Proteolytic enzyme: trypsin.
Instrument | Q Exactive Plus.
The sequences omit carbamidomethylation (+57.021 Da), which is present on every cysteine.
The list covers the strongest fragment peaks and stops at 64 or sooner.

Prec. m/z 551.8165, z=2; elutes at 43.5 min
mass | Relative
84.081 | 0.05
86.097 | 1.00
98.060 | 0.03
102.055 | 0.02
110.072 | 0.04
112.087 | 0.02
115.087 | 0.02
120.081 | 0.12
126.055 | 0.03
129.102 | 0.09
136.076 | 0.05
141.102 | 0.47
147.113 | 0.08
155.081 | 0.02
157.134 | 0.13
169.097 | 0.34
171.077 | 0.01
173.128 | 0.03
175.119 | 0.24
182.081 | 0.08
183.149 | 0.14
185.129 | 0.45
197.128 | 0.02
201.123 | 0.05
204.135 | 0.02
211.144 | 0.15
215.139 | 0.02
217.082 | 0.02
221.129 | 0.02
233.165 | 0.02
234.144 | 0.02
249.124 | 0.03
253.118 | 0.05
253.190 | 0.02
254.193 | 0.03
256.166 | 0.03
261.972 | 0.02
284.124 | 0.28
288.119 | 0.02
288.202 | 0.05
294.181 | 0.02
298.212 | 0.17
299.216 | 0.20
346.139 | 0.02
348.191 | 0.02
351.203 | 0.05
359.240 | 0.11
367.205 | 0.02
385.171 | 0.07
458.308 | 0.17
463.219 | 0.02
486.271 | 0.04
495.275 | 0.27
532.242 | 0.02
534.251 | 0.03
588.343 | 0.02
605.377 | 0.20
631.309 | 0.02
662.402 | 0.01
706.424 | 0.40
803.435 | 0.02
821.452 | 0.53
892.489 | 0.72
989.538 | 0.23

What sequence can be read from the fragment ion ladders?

The precursor sits at m/z 551.8165 with charge 2+, so the neutral mass is 1101.618 Da.

Beginning at water plus a proton (19.018), read the y ions from the C-terminus:
y1 175.119: +156.101 = R
y2 288.202: +113.083 = L/I
y3 359.240: +71.038 = A
y4 458.308: +99.068 = V
y5 605.377: +147.069 = F
y6 706.424: +101.047 = T
y7 821.452: +115.028 = D
y8 892.489: +71.037 = A
y9 989.538: +97.049 = P
What is left from the last y ion to MH+: 113.09 = L/I

So the match is IPADTFVALR, and its mass works out to 1101.618 Da. Telling L from I takes more than these masses.

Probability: 99%
Annotation:
imm L/I	86.097
imm R-NH3	112.087
imm F	120.081
internal PA-CO	141.102
internal AL-CO	157.134
internal PA	169.097
y1+	175.119
a2+	183.149
internal AL	185.129
b2+	211.144
internal DT	217.082
internal TF-CO	221.129
internal TF	249.124
internal PAD	284.124
internal ADT	288.119
y2+	288.202
internal TFV	348.191
y3+	359.240
internal PADT	385.171
y4+	458.308
internal DTFV	463.219
y9-H2O++	486.271
y9++	495.275
internal PADTF	532.242
y5+	605.377
internal PADTFV	631.309
y6+	706.424
y7-H2O+	803.435
y7+	821.452
y8+	892.489
y9+	989.538